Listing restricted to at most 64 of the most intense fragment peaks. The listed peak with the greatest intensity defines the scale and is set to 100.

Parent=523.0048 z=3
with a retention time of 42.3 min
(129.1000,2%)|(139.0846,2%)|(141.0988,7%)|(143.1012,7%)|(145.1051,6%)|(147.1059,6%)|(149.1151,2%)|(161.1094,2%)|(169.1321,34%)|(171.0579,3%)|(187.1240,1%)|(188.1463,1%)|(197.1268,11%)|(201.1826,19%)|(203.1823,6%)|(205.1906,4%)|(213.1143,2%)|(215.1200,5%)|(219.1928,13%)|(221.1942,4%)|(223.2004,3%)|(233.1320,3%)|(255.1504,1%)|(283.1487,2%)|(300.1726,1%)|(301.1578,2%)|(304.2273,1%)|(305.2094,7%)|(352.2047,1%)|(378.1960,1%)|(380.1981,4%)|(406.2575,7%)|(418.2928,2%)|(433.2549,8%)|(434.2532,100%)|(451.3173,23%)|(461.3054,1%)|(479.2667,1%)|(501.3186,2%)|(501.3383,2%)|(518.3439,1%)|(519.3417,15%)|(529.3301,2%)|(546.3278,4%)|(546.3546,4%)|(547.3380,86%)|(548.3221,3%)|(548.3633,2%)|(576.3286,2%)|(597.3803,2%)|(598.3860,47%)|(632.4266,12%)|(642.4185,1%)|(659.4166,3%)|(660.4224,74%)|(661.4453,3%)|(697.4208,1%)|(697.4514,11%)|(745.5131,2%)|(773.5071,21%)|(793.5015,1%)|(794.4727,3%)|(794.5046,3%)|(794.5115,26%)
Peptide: (itraq8)-EILIPVFK(itraq8)
Estimated confidence: 0.99
Modified residues: an iTRAQ 8-plex tag on the N-terminus and an iTRAQ 8-plex tag on K8
Monoisotopic mass: 1566.0006 Da
Explained intensity: 71%
Backbone bonds with an ion: 7 of 7
Neutral mass: 1565.993 Da
Residues whose order the peaks leave open: none
What each peak is: internal PV-CO = 169.1321, internal PV = 197.1268, whole tag = 305.2094, a1 = 406.2575, b1 = 434.2532, y1 = 451.3173, a2 = 519.3417, b2-H2O = 529.3301, b2 = 547.3380, y2 = 598.3860, a3 = 632.4266, b3 = 660.4224, y3 = 697.4514, a4 = 745.5131, b4 = 773.5071, y4 = 794.5046

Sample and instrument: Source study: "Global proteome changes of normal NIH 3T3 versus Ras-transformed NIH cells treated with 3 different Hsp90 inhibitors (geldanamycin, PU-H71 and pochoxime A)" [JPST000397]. Organism of origin: Mus musculus. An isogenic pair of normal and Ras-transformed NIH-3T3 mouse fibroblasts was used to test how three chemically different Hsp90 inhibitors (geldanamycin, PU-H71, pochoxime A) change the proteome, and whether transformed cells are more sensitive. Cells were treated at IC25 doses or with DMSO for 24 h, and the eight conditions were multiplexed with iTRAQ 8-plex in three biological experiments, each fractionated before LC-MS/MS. Recorded for this sample: material: cultured fibroblast cells; time: 24 h treatment; medium: DMEM with 10% fetal bovine serum; mixed in run: normal NIH-3T3 and Ras-transformed NIH-3T3 cells treated with vehicle (DMSO), geldanamycin, PU-H71 or pochoxime A. Digestion: trypsin. Instrument | TripleTOF 5600.